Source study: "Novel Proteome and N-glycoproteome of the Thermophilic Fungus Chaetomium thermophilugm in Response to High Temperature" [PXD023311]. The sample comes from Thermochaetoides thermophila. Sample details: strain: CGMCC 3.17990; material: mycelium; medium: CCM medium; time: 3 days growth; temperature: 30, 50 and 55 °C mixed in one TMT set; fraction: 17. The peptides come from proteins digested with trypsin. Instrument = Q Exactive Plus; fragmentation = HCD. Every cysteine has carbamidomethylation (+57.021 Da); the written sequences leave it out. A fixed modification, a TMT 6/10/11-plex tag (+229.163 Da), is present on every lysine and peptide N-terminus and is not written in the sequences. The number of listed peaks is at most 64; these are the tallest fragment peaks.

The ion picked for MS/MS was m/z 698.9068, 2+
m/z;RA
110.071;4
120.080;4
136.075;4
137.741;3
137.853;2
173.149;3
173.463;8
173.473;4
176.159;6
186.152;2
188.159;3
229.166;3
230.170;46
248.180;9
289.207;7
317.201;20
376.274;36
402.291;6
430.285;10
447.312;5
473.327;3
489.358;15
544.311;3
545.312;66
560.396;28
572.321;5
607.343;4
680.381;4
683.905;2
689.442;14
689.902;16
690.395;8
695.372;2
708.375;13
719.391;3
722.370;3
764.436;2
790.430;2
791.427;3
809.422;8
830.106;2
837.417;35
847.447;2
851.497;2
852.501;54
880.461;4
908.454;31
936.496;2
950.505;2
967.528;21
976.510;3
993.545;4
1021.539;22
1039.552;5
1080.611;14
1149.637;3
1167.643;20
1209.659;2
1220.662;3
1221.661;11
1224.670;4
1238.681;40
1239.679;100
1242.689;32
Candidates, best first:
1. SLDYEALK, 0.99
PTMs: only the fixed ones
Chemical formula: C58[13C]8H107N11[15N]2O19
Monoisotopic mass: 1395.8015 Da
Error: -1.8 ppm
Intensity explained: 61%
Bond coverage: 7 of 7
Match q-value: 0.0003
Species: Chaetomium thermophilum
Order not shown by the fragments: none
Explained peaks: 136.08: Imm-Y; 230.17: whole tag; 289.21: a1; 317.20: b1; 376.27: y1; 402.29: a2; 430.29: b2; 489.36: y2; 545.31: b3; 560.40: y3; 680.38: a4; 689.44: y4; 689.90: parent-H2O++; 690.40: parent-NH3++; 708.38: b4; 809.42: a5; 837.42: b5; 852.50: y5; 880.46: a6; 908.45: b6; 950.51: y6-NH3; 967.53: y6; 993.55: a7; 1021.54: b7; 1080.61: y7